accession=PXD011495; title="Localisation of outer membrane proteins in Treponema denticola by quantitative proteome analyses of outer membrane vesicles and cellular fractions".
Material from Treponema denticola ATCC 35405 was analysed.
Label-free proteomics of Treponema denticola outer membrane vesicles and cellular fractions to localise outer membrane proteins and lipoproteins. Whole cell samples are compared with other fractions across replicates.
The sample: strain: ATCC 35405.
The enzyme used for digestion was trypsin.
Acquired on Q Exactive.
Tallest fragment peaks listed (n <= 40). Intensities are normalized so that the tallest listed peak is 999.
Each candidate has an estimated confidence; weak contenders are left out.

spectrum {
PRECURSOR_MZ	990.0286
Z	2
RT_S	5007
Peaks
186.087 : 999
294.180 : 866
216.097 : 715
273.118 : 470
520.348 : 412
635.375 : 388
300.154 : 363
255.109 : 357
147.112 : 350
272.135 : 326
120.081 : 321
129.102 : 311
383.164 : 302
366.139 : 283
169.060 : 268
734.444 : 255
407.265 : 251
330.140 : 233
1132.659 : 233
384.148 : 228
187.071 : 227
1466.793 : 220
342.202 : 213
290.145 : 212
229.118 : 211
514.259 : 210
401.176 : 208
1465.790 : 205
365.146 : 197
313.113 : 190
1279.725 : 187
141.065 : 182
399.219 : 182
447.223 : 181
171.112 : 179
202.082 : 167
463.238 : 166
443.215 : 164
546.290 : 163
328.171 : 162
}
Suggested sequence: ANSQLGEFGLEVVDLIFK
How sure: 99%
Modified residues: none
Molecular formula: C91H143N21O28
Monoisotopic mass: 1978.0411 Da
Error: +0.8 ppm
Matched intensity: 84%
Cleavages seen: 12 of 17
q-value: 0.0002
Protein: Protein HflC (TDE_1333, Q73N23)
Location: 221-238
Protein's organism: Treponema denticola
Observed mass: 1978.043 Da
Stretches of unproven order: A1-N2, G6-E7, G9-V12
Ion assignments: 120.081 = imm. F; 129.102 = y1-H2O; 147.112 = y1; 169.060 = b2-NH3; 171.112 = int LG; 186.087 = b2; 187.071 = int GE; 202.082 = int NS; 216.097 = int SQ; 229.118 = int EV; 255.109 = b3-H2O; 273.118 = b3; 294.180 = y2; 300.154 = int LGE; 330.140 = int NSQ; 342.202 = int LEV; 383.164 = b4-H2O; 384.148 = b4-NH3; 399.219 = int GLEV; 401.176 = b4; 407.265 = y3; 443.215 = int EVVD; 447.223 = int LGEF; 514.259 = b5; 520.348 = y4; 635.375 = y5; 734.444 = y6; 1132.659 = y10; 1279.725 = y11; 1465.790 = y13; 1466.793 = y13 isotope